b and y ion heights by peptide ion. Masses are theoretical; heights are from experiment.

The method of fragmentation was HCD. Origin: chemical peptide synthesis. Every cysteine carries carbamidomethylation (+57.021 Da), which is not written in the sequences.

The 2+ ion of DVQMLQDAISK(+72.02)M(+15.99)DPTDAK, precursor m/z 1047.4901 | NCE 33
147.113 27 y(1)
215.103 31 b(2)
218.150 12 y(2)
333.177 7 y(3)
343.161 100 b(3)
434.225 4 y(4)
474.202 33 b(4)
531.277 85 y(5)
587.286 11 b(5)
646.304 16 y(6)
793.340 12 y(7)
901.408 3 b(8)
993.456 8 y(8)
1014.492 3 b(9)
1080.488 37 y(9)
1193.572 12 y(10)
1264.609 8 y(11)
1379.636 9 y(12)
1507.694 6 y(13)
1620.779 3 y(14)

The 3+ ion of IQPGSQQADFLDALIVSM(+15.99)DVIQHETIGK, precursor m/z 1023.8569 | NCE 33
147.113 26 y(1)
204.134 66 y(2)
242.150 90 b(2)
317.218 23 y(3)
339.203 6 b(3)
418.266 32 y(4)
547.309 24 y(5)
611.315 12 b(6)
684.367 64 y(6)
687.340 33 y(12)++
736.874 11 y(13)++
793.416 14 y(14)++
812.426 54 y(7)
849.958 7 y(15)++
925.437 8 b(9)
925.510 49 y(8)
999.532 8 y(18)++
1024.579 33 y(9)
1072.506 7 b(10)
1139.605 38 y(10)
1166.099 12 y(21)++
1230.128 8 y(22)++
1286.641 25 y(11)
1373.673 100 y(12)
1414.710 42 y(26)++
1472.741 76 y(13)
1585.825 29 y(14)
1884.974 10 y(17)

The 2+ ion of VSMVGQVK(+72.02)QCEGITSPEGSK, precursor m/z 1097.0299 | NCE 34
147.113 10 y(1)
187.108 6 b(2)
234.145 5 y(2)
291.166 27 y(3)
318.148 29 b(3)
417.217 8 b(4)
420.209 9 y(4)
517.262 100 y(5)
602.297 16 b(6)
604.294 43 y(6)
701.365 7 b(7)
705.341 54 y(7)
818.425 8 y(8)
875.447 33 y(9)
1004.490 13 y(10)

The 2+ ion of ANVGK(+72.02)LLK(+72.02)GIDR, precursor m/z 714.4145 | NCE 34
175.119 31 y(1)
186.087 72 b(2)
285.156 10 b(3)
290.146 12 y(2)
328.192 1 b(6)++
342.177 6 b(4)
403.230 3 y(3)
460.251 48 y(4)
542.293 7 b(5)
543.830 2 y(8)++
572.340 1 y(9)++
655.377 4 b(6)
660.367 48 y(5)
768.461 1 b(7)
773.452 56 y(6)
886.536 81 y(7)
1086.652 25 y(8)
1143.673 100 y(9)
1242.742 17 y(10)

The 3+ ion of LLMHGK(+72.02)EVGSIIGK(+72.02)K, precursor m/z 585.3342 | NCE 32
147.113 16 y(1)
227.175 17 b(2)
259.171 8 y(4)++
315.713 4 y(5)++
347.229 20 y(2)
358.216 1 b(3)
359.229 1 y(6)++
376.710 8 b(6)++
387.740 1 y(7)++
404.250 82 y(3)
437.274 1 y(8)++
441.231 22 b(7)++
490.765 4 b(8)++
495.275 7 b(4)
501.795 1 y(9)++
517.334 100 y(4)
519.276 5 b(9)++
552.296 4 b(5)
562.792 4 b(10)++
619.334 1 b(11)++
630.364 1 y(11)++
630.419 25 y(5)
698.893 5 y(12)++
717.451 24 y(6)
752.412 18 b(6)
764.414 9 y(13)++
774.472 70 y(7)
804.445 1 b(14)++
820.956 4 y(14)++
873.540 9 y(8)
881.455 58 b(7)
980.523 12 b(8)
1002.583 4 y(9)
1037.545 9 b(9)
1124.577 11 b(10)
1202.699 1 y(10)
1237.661 3 b(11)
1259.721 3 y(11)
1350.745 1 b(12)
1407.766 1 b(13)